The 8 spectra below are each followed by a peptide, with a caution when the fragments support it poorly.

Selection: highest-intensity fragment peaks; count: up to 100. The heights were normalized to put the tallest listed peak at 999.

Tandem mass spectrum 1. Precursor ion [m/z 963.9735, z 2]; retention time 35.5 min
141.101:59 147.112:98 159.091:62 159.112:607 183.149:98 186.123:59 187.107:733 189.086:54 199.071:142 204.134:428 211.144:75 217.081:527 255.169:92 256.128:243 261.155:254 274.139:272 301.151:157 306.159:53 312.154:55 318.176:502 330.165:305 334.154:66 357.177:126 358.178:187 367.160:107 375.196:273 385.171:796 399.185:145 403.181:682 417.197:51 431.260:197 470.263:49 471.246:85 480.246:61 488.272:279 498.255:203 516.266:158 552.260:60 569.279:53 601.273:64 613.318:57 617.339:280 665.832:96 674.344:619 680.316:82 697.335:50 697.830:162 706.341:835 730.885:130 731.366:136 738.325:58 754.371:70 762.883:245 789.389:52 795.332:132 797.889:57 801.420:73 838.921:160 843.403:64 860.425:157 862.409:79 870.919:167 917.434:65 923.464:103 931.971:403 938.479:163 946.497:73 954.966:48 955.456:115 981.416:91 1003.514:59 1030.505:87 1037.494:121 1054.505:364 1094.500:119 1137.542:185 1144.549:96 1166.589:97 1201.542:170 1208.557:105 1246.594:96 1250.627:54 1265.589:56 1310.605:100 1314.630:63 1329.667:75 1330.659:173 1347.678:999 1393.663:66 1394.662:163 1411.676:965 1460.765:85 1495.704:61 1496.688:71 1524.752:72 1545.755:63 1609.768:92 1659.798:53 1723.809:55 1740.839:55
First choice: SVSELPIM(ox)H(cam)QDWLNGK (65%); SVSELPIM(ox)HQD(cam)WLNGK (5%)
Positional isomers that this scan does not fully resolve.
Peak assignments under the best match:
y1: 147.11
y2: 204.13
y3: 318.18
y4: 431.26
y5: 617.34
y7: 860.43
y8: 1054.51
y9: 1201.54
y9++: 601.27
y10: 1314.63
y11: 1411.68
y11++: 706.34
y12: 1524.75
y12++: 762.88
y14: 1740.84
y14++: 870.92
b2: 187.11
b3: 274.14
b4: 403.18
b5: 516.27
b6: 613.32
b11: 1310.61
b12: 1496.69
b13: 1609.77
b14: 1723.81
b14++: 862.41
y2-H2O: 186.12
y3-NH3: 301.15
y7-NH3: 843.40
y9-CH4SO: 1137.54
y9-CH4SO++: 569.28
y10-CH4SO: 1250.63
y11-CH4SO: 1347.68
y11-H2O: 1393.66
y11-CH4SO++: 674.34
y11-H2O++: 697.34
y11-NH3++: 697.83
y12-CH4SO: 1460.77
y12-CH4SO++: 730.89
y12-NH3++: 754.37
y14-CH4SO++: 838.92
b3-H2O: 256.13
b4-H2O: 385.17
b5-H2O: 498.26
b9-CH4SO: 1003.51
a2: 159.11
a5: 488.27
parent-CH4SO++: 931.97
parent-H2O++: 954.97
parent-NH3++: 955.46
LP-CO internal: 183.15
SE-CO internal: 189.09
SE-H2O internal: 199.07
LP internal: 211.14
SE internal: 217.08
SEL-H2O internal: 312.15
SEL internal: 330.17
PIM(ox) internal: 358.18
PIM(ox)H(cam) internal: 552.26
PIM(ox)H(cam)Q internal: 680.32
Imm-W: 159.09

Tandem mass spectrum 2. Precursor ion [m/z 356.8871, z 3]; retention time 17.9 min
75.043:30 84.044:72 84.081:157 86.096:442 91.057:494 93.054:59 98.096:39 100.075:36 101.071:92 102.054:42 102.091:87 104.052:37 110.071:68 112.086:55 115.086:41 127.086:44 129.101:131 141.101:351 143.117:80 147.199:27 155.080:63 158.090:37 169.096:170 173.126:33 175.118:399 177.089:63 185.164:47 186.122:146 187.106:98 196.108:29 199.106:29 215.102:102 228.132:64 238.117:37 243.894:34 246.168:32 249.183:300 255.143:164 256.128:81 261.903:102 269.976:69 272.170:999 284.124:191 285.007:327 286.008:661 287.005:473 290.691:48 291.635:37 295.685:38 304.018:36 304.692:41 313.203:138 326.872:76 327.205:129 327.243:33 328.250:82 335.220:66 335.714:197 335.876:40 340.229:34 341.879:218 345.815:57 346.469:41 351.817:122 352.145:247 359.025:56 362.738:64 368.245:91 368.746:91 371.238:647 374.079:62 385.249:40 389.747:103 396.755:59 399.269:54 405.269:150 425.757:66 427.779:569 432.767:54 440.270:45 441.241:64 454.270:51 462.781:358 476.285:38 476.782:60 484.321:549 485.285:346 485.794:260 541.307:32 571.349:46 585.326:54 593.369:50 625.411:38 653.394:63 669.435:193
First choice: VDKK(glut)IVPR (70%); VDK(glut)KIVPR (15%)
Positional isomers that this scan does not fully resolve.
Peak assignments under the best match:
y1: 175.12
y2: 272.17
y3: 371.24
y3++: 186.12
y4: 484.32
y7++: 485.29
b2: 215.10
b4: 585.33
y1-NH3: 158.09
y2-NH3: 255.14
y7-H2O++: 476.29
a2: 187.11
Imm-K-NH3: 84.08
Imm-L/I: 86.10
Imm-R-NH3: 112.09

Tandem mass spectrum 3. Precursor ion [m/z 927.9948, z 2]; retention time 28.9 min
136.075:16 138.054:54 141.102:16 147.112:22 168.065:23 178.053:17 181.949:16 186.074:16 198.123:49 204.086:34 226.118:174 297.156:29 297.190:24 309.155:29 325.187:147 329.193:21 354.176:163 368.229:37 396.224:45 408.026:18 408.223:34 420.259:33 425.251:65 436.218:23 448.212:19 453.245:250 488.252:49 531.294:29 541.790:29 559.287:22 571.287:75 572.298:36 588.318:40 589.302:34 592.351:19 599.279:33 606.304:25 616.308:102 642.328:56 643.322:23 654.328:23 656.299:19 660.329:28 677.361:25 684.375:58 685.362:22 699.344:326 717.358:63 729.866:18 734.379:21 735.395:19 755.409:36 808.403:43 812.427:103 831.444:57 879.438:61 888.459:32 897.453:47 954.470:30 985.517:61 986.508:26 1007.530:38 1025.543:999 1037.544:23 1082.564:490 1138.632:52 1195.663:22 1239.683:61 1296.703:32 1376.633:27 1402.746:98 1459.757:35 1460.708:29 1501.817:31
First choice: (cam)-APQVYTIPPPKEQMAK (65%)
Peak assignments:
y1: 147.11
y6: 734.38
y7: 831.44
y9: 1025.54
y10: 1138.63
y11: 1239.68
y12: 1402.75
y13: 1501.82
b2: 226.12
b3: 354.18
b4: 453.25
b5: 616.31
b6: 717.36
b4-NH3: 436.22
b5-NH3: 599.28
b6-H2O: 699.34
b7-H2O: 812.43
b9-NH3: 1007.53
a2: 198.12
a4: 425.25
a5: 588.32
PQV internal: 325.19
PPPK internal: 420.26
PQVY internal: 488.25
PQVYT internal: 589.30
PPPKEQ internal: 677.36
Imm-Y: 136.08

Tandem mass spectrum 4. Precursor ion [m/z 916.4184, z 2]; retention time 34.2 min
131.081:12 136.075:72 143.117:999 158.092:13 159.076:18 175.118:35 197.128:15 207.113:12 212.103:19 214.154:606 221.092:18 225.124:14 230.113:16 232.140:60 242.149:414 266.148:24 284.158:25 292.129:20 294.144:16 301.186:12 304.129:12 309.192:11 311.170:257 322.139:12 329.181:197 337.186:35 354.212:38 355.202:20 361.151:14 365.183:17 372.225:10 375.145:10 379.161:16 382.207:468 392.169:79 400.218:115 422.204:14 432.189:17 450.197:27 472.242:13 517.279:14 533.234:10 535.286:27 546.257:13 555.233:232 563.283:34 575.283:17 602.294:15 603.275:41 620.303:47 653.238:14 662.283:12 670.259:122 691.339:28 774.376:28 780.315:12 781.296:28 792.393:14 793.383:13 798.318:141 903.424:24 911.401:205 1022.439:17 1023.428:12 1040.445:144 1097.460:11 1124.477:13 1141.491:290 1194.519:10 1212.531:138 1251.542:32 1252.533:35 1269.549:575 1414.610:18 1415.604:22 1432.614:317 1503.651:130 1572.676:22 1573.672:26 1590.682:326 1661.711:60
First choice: (cam)-LASAYGATELQDYC(cam)GR (70%)
Peak assignments:
y1: 175.12
y2: 232.14
y3: 392.17
y4: 555.23
y5: 670.26
y6: 798.32
y7: 911.40
y8: 1040.45
y9: 1141.49
y10: 1212.53
y11: 1269.55
y12: 1432.61
y13: 1503.65
y14: 1590.68
y15: 1661.71
b2: 242.15
b3: 329.18
b4: 400.22
b5: 563.28
b6: 620.30
b7: 691.34
b8: 792.39
y1-NH3: 158.09
y3-NH3: 375.15
y5-NH3: 653.24
y6-H2O: 780.32
y6-NH3: 781.30
y8-H2O: 1022.44
y10-H2O: 1194.52
y11-H2O: 1251.54
y11-NH3: 1252.53
y12-H2O: 1414.61
y14-H2O: 1572.68
b3-H2O: 311.17
b4-H2O: 382.21
b6-H2O: 602.29
b8-H2O: 774.38
b9-H2O: 903.42
a1: 143.12
a2: 214.15
a3: 301.19
a4: 372.23
a5: 535.29
AS-CO internal: 131.08
AS internal: 159.08
ASA-H2O internal: 212.10
YG internal: 221.09
ASA internal: 230.11
AYG internal: 292.13
SAY-H2O internal: 304.13
SAY internal: 322.14
SAYG internal: 379.16
TELQ internal: 472.24
Imm-Y: 136.08
y12-H2O M+1: 1415.60
y14-H2O M+1: 1573.67

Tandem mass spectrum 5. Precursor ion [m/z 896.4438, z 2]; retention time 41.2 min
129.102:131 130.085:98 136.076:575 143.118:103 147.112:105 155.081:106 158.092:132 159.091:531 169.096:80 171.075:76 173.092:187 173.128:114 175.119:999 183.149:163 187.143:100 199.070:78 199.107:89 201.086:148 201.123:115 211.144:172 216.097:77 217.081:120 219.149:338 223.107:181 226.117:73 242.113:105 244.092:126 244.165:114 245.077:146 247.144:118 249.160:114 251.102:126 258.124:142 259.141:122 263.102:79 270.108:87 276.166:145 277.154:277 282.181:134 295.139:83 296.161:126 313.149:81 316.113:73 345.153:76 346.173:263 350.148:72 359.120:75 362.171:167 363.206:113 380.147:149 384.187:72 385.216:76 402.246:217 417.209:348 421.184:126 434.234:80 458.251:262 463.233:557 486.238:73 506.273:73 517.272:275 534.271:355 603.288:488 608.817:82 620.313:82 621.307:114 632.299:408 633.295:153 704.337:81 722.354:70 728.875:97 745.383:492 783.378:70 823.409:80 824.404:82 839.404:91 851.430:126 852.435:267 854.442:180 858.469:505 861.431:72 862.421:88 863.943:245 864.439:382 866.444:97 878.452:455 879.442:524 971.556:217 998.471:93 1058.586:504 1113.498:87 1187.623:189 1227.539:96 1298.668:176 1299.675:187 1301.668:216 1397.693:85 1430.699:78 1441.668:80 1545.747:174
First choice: VFDENESLLLDDNIR (99%)
Peak assignments:
y1: 175.12
y3: 402.25
y4: 517.27
y5: 632.30
y6: 745.38
y7: 858.47
y8: 971.56
y9: 1058.59
y10: 1187.62
y11: 1301.67
y12: 1430.70
y13: 1545.75
b2: 247.14
b3: 362.17
y1-NH3: 158.09
y3-NH3: 385.22
a2: 219.15
DEN internal: 359.12

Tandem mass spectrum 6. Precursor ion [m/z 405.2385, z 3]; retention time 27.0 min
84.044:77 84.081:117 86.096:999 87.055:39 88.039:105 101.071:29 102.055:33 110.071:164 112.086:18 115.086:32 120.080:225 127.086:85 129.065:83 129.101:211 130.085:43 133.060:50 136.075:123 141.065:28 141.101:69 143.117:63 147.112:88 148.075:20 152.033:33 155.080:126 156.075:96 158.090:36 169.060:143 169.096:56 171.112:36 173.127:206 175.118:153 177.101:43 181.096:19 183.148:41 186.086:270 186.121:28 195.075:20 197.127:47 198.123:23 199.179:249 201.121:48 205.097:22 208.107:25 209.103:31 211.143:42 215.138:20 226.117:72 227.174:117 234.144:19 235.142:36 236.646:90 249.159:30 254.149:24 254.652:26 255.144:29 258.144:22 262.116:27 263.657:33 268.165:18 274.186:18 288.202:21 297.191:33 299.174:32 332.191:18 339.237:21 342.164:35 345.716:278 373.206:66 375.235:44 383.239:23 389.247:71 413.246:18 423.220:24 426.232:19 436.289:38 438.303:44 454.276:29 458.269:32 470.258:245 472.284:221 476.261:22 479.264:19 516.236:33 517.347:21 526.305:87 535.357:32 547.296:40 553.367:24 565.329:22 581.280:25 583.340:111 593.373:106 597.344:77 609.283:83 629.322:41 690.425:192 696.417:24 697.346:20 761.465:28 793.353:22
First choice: GQIGPAPPLKVH (99%)
Peak assignments:
y1: 156.08
y2: 255.14
y3: 383.24
y5: 593.37
y5++: 297.19
y6: 690.43
y6++: 345.72
y7: 761.47
y9++: 458.27
b2: 186.09
b3: 299.17
b2-NH3: 169.06
a2: 158.09
GPA internal: 226.12
IGP internal: 268.17
PLK internal: 339.24
PPLK internal: 436.29
PLKV internal: 438.30
PPLKV internal: 535.36
Imm-Q-NH3: 84.04
Imm-K-NH3: 84.08
Imm-L/I: 86.10
Imm-Q: 101.07
Imm-H: 110.07

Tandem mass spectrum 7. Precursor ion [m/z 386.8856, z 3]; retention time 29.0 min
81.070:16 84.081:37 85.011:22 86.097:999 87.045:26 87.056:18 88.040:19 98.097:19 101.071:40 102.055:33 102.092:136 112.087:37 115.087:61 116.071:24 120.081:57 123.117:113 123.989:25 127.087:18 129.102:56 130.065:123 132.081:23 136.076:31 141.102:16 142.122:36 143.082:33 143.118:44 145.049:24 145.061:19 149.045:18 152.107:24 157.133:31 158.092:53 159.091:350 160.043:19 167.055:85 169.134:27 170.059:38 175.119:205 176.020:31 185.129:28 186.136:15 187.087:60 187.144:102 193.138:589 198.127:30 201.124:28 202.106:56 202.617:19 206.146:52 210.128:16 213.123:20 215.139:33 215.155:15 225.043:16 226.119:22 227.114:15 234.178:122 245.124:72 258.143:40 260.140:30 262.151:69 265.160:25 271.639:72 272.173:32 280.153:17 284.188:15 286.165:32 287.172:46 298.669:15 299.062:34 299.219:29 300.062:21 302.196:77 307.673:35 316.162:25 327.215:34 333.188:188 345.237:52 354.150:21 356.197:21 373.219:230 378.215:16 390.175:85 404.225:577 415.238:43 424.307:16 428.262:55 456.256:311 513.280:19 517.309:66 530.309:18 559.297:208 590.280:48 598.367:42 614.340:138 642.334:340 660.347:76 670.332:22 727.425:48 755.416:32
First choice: (cam)-RLEWIAASR (55%)
Peak assignments:
y1: 175.12
y2: 262.15
y3: 333.19
y4: 404.23
y4++: 202.62
y5: 517.31
b2: 327.22
b3: 456.26
b4: 642.33
b5: 755.42
b5++: 378.22
y1-NH3: 158.09
y2-NH3: 245.12
y3-NH3: 316.16
a1: 186.14
a2: 299.22
a3: 428.26
a4: 614.34
a5: 727.43
AA-CO internal: 115.09
AA internal: 143.08
IA-CO internal: 157.13
IA internal: 185.13
Imm-L/I: 86.10
Imm-E: 102.06
Imm-R-NH3: 112.09
Imm-W: 159.09

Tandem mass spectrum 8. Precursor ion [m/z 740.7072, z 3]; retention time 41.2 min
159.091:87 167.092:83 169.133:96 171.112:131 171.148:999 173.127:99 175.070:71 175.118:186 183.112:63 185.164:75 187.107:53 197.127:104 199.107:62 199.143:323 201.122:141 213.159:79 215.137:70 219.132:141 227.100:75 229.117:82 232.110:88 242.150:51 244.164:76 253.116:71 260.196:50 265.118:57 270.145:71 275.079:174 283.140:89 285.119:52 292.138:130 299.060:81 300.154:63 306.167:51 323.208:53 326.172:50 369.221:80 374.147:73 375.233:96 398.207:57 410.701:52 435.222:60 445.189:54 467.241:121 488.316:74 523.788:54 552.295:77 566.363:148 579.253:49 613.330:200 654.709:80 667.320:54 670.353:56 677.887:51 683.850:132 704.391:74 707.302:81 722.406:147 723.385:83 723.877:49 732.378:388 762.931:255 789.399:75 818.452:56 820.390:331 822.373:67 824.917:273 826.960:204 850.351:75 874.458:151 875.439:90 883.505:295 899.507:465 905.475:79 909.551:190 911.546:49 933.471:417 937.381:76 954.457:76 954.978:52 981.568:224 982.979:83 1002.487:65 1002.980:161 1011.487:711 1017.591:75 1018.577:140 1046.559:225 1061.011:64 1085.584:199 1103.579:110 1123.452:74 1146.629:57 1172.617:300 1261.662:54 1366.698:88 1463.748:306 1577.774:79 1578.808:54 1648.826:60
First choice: VVGGC(cam)VANPH(cam)SWPWQISLR (90%)
Peak assignments:
y1: 175.12
y3: 375.23
y4: 488.32
y7: 899.51
y8: 1085.58
y9: 1172.62
y10: 1366.70
y10++: 683.85
y11: 1463.75
y11++: 732.38
y12++: 789.40
y13: 1648.83
y13++: 824.92
y14++: 874.46
y15++: 954.46
y16++: 982.98
y17++: 1011.49
y18++: 1061.01
b2: 199.14
y17-H2O++: 1002.49
y17-NH3++: 1002.98
a2: 171.15
VA internal: 171.11
IS-CO internal: 173.13
IS-H2O internal: 183.11
IS internal: 201.12
QI internal: 242.15
GGC(cam) internal: 275.08
ANP internal: 283.14
PH(cam) internal: 292.14
VGGC(cam) internal: 374.15
Imm-W: 159.09

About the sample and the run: Enzymatic digestion was performed using trypsin. Run on Q Exactive, fragmented with HCD.